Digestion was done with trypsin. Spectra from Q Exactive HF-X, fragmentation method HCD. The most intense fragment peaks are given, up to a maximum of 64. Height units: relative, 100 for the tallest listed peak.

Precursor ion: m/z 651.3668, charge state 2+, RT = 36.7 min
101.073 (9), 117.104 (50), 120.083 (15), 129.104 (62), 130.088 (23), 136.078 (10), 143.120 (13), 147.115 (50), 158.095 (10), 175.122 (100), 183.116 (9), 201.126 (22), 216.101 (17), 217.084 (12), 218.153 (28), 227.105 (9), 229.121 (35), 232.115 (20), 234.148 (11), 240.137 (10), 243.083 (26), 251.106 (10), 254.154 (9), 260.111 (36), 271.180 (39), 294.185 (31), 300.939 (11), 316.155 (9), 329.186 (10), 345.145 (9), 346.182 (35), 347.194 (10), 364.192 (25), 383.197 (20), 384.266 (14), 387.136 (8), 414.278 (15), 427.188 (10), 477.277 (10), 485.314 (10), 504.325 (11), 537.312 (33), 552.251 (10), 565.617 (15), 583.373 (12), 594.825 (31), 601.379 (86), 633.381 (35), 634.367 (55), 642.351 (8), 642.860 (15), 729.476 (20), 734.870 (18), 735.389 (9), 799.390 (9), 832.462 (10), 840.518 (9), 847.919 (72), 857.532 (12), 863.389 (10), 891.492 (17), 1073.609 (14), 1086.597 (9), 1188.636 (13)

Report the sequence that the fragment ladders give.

Precursor at m/z 651.3668 and 2+, hence neutral mass 1300.719 Da.

y ladder, starting at 19.018 for water plus a proton, read from the C-terminus:
y1 147.115: +128.097 = K
y2 294.185: +147.070 = F
y4 504.325: +210.140 = tentatively L/I + P, order unknown
y5 601.379: +97.054 = P
y6 729.476: +128.097 = K
y7 857.532: +128.056 = Q
y9 1073.609: +216.077 = tentatively D + T, or E + S, order unknown
y10 1188.636: +115.027 = D
Last y ion to whole peptide (MH+): 113.09 = L/I

The b series is read from the N-terminus and starts from a proton (1.007):
b2 229.121: +228.114 = tentatively D + L/I, or E + V, order unknown
b3 316.155: +87.034 = S

Between the cleavages of b 316.155 and y 857.532, by the precursor mass: 129.05 = E

Result: LDSEQKP[210.140]FK, incomplete where a mass is shown. Read L as L or I.

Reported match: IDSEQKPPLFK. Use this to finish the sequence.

Gap 210.140 -> PL (210.137)
Total: 1300.703 Da calculated, 1300.719 Da from the precursor.

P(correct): 0.99
Annotated peaks:
* 601.379 = y5
* 129.104 = y1-H2O
* 147.115 = y1
* 229.121 = b2
* 537.312 = y9^2
* 594.825 = y10^2
* 294.185 = y2
* 130.088 = y1-NH3
* 201.126 = a2
* 729.476 = y6
* 642.860 = prec-NH3^2
* 120.083 = Imm-F
* 1073.609 = y9
* 1188.636 = y10
* 857.532 = y7
* 504.325 = y4
* 427.188 = b4-H2O
* 316.155 = b3
* 101.073 = Imm-Q
* 345.145 = internal-SEQ